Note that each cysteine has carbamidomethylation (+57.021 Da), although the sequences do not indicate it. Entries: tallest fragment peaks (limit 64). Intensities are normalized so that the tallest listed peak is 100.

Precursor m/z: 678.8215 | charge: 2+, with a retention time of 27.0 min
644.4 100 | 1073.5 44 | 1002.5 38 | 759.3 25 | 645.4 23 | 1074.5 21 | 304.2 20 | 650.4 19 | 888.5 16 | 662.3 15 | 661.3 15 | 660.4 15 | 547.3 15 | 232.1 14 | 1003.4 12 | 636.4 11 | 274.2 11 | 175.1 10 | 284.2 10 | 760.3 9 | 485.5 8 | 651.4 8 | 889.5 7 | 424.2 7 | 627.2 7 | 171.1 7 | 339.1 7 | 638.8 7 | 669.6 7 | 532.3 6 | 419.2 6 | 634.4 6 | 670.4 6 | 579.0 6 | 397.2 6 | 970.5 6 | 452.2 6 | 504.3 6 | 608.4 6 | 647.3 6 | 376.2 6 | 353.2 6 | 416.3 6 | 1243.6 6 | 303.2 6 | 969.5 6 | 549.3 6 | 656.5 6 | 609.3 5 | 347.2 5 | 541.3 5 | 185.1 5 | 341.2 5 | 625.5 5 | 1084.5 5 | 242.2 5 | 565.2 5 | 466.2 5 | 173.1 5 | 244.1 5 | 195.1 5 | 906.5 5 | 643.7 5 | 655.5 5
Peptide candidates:
1. LGIANEDPQDER [high]
PTMs: none
Elemental formula: C55H89N17O23
Error: -2.4 ppm
Matched intensity: 52%
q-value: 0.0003
Fragment ions:
644.4 100 y5 | 1073.5 44 y9 | 1002.5 38 y8 | 759.3 25 y6 | 645.4 23 y5+i | 1074.5 21 y9+i | 304.2 20 y2 | 650.4 19 ? | 888.5 16 y7 | 662.3 15 ? | 661.3 15 ? | 660.4 15 ? | 547.3 15 y4 | 232.1 14 ? | 1003.4 12 y8+i | 636.4 11 ? | 274.2 11 ? | 175.1 10 y1 | 284.2 10 b3 | 760.3 9 y6+i | 485.5 8 ? | 651.4 8 ? | 889.5 7 y7+i | 424.2 7 ? | 627.2 7 ? | 171.1 7 b2 | 339.1 7 ? | 638.8 7 ? | 669.6 7 ? | 532.3 6 ? | 419.2 6 y3 | 634.4 6 ? | 670.4 6 ? | 579.0 6 ? | 397.2 6 ? | 970.5 6 ? | 452.2 6 ? | 504.3 6 ? | 608.4 6 ? | 647.3 6 ? | 376.2 6 ? | 353.2 6 ? | 416.3 6 ? | 1243.6 6 y11 | 303.2 6 ? | 969.5 6 ? | 549.3 6 ? | 656.5 6 ? | 609.3 5 ? | 347.2 5 ? | 541.3 5 ? | 185.1 5 ? | 341.2 5 ? | 625.5 5 ? | 1084.5 5 ? | 242.2 5 ? | 565.2 5 ? | 466.2 5 ? | 173.1 5 ? | 244.1 5 ? | 195.1 5 ? | 906.5 5 ? | 643.7 5 ? | 655.5 5 ?

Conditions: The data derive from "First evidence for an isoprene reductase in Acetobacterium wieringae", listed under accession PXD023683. Pooled cell aggregates bead-beaten, 30 kDa filter washed, FASP with DTT/iodoacetamide and trypsin; nanoLC C18 30 min gradient, Orbitrap Fusion Lumos positive ESI data-dependent acquisition, label-free. Sample conditions: organism: enrichment culture (Acetobacterium wieringae and Comamonas sp.); material: cells; medium: H2/bicarbonate minimal medium; treatment: isoprene; time: 10 days. The digesting enzyme was trypsin. Instrument: Orbitrap Fusion Lumos; fragmentation: HCD. Expect fragment mass errors of up to 0.5 m/z.